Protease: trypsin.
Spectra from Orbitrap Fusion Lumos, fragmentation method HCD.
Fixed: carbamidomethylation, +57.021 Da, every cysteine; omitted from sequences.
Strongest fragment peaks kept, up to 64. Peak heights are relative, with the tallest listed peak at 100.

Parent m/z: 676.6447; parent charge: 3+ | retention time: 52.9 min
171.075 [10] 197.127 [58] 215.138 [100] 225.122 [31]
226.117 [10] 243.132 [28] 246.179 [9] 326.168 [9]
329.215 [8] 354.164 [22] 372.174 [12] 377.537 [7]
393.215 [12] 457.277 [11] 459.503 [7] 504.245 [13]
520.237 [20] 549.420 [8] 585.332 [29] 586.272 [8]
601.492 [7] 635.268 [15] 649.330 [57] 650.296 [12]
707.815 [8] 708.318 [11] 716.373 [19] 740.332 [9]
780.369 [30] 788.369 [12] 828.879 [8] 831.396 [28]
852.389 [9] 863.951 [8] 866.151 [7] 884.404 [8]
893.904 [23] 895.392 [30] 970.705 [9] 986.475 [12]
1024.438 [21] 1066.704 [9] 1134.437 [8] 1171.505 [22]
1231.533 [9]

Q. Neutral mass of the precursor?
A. 2026.912 Da [(m/z − 1.00728) × 3].

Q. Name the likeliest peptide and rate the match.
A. EIELEDKFEN(+0.98)MGAQM(+15.99)VK (confidence 0.99)

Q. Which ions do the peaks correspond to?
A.
  246.179 y2
  393.215 y3
  649.330 y6
  780.369 y7
  895.392 y8
  1024.438 y9
  1171.505 y10
  650.296 y11 2+
  707.815 y12 2+
  828.879 y14 2+
  243.132 b2
  372.174 b3
  329.215 y3-CH4SO
  457.277 y4-CH4SO
  504.245 y4-NH3
  585.332 y6-CH4SO
  716.373 y7-CH4SO
  831.396 y8-CH4SO
  225.122 b2-H2O
  354.164 b3-H2O
  986.475 b8-H2O
  1231.533 b10-NH3
  215.138 a2
  520.237 internal EDKF
  708.318 y12 2+ isotope